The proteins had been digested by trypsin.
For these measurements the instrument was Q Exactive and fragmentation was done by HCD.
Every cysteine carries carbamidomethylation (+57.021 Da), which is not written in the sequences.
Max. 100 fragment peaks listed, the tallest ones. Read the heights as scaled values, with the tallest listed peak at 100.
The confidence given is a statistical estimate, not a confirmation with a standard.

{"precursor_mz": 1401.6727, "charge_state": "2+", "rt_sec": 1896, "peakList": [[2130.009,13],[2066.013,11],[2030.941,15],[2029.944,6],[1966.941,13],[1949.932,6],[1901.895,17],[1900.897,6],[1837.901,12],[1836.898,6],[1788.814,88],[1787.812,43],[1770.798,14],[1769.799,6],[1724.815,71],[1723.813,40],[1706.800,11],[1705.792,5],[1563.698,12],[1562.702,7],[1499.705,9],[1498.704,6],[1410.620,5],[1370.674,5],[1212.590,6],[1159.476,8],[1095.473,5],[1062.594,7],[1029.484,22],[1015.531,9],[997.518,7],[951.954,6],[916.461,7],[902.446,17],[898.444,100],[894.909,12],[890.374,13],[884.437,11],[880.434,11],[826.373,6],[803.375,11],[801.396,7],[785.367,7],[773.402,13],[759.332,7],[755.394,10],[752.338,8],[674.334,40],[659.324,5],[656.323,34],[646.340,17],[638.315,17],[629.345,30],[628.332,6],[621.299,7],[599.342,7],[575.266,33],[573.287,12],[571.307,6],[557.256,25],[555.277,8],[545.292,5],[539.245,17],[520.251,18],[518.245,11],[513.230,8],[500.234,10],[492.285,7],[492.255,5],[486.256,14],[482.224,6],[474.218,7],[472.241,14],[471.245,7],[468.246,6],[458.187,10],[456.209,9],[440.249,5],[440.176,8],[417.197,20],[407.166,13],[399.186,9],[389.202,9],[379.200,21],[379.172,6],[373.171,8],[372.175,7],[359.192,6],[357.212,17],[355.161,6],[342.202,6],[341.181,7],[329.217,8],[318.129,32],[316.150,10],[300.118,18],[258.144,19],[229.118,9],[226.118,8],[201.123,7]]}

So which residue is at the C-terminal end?
Residue: lysine (K).

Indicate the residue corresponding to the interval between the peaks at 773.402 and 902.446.
The gap is 129.044, which matches glutamate (E), residue mass 129.043.

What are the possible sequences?
1) TTDVTGVVELPQGTEM(ox)VMPGDHITMK, 0.98

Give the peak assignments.
- int VT, 201.12
- int PQ, 226.12
- int VE, 229.12
- int VTG, 258.14
- b3-H2O, 300.12
- int TDV, 316.15
- b3, 318.13
- int VEL, 342.20
- int VTGV, 357.21
- int DVTG, 373.17
- y3, 379.20
- a4, 389.20
- b4-H2O, 399.19
- int PGDH, 407.17
- b4, 417.20
- int ELPQ, 468.25
- y4, 492.29
- b5-H2O, 500.23
- int PQGTE, 513.23
- b5, 518.25
- int PGDHI, 520.25
- b6-H2O, 557.26
- b6, 575.27
- int PGDHIT, 621.30
- y5, 629.35
- a7, 646.34
- b7-H2O, 656.32
- b7, 674.33
- b8-H2O, 755.39
- b8, 773.40
- y7, 801.40
- y8-H2O, 880.43
- b9-H2O, 884.44
- y8, 898.44
- b9, 902.45
- b10-H2O, 997.52
- b10, 1015.53
- y9, 1029.48
- y14-CH4SO, 1498.70
- y14-CH4SO M+1, 1499.71
- y14, 1562.70
- y14 M+1, 1563.70
- y16-CH4SO, 1723.81
- y16-CH4SO M+1, 1724.82
- y16-H2O, 1769.80
- y16-NH3, 1770.80
- y16, 1787.81
- y16 M+1, 1788.81
- y17-CH4SO, 1836.90
- y17-CH4SO M+1, 1837.90
- y17, 1900.90
- y18, 2029.94

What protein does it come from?
Elongation factor Tu (tuf, A3DJ00, Acetivibrio thermocellus), residues 341 to 366.

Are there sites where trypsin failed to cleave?
There are none.

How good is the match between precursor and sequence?
Using the theoretical m/z of 1401.6716, one obtains an error of +0.8 ppm.

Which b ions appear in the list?
b3, b4, b5, b6, b7, b8, b9 and b10.